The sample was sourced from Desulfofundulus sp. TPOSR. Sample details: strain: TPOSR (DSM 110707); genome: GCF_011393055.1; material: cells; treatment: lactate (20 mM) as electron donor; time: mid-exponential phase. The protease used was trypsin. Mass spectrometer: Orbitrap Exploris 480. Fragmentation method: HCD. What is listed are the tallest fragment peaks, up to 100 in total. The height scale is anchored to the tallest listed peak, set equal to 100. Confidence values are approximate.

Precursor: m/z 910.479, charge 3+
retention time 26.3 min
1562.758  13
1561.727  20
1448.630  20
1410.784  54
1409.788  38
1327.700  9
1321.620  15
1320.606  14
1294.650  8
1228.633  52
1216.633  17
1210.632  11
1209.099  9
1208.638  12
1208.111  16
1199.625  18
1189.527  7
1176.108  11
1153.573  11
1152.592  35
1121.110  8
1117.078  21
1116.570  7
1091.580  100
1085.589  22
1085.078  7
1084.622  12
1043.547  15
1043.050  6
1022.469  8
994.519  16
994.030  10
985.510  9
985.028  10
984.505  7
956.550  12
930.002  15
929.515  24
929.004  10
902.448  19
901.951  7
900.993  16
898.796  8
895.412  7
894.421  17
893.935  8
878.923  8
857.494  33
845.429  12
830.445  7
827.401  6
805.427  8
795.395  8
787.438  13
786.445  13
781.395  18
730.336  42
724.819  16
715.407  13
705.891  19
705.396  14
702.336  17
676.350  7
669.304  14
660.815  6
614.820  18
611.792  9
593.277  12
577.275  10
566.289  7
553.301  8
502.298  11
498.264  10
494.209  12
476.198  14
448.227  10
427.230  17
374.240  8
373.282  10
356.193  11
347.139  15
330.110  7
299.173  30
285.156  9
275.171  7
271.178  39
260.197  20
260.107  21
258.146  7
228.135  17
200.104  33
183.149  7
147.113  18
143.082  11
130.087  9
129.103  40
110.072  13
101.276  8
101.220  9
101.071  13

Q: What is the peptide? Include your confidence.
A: AAGVQAM(ox)VEGPGHVPLDQVAANVQVQK, probability 99%

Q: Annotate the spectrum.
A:
mz,ion
101.07,Imm-Q
110.07,Imm-H
129.10,y1-H2O
130.09,y1-NH3
143.08,b2
147.11,y1
200.10,b3
228.14,AGV internal
258.15,y2-NH3
271.18,a4
275.17,y2
285.16,GVQ internal
299.17,b4
347.14,QAM(ox) internal
356.19,QVQ internal
374.24,y3
427.23,b5
498.26,b6
502.30,y4
553.30,PLDQV internal
660.82,b14++
705.40,y13++
705.89,y13++ isotope
715.41,y6
786.45,y7
857.49,y8
878.92,b18-NH3++
929.00,y18++
956.55,y9
984.51,y19-H2O++
985.03,y19-NH3++
1043.05,y20++
1043.55,y20++ isotope
1084.62,y10
1116.57,y21++
1199.63,y11
1409.79,y13
1410.78,y13 isotope

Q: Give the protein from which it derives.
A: Phosphomethylpyrimidine synthase (thiC, A0A1M6JLY2, Desulfofundulus thermosubterraneus), residues 257 to 283.

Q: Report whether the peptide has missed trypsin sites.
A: Count: 0.

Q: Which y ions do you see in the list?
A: y1, y2, y3, y4, y6, y7, y8, y9, y10, y11, y13, y18, y20 and y21.

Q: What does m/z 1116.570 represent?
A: m/z 1116.570 is labelled y21++, which refers to the last 21 residues (MVEGPGHVPLDQVAANVQVQK), charge 2+.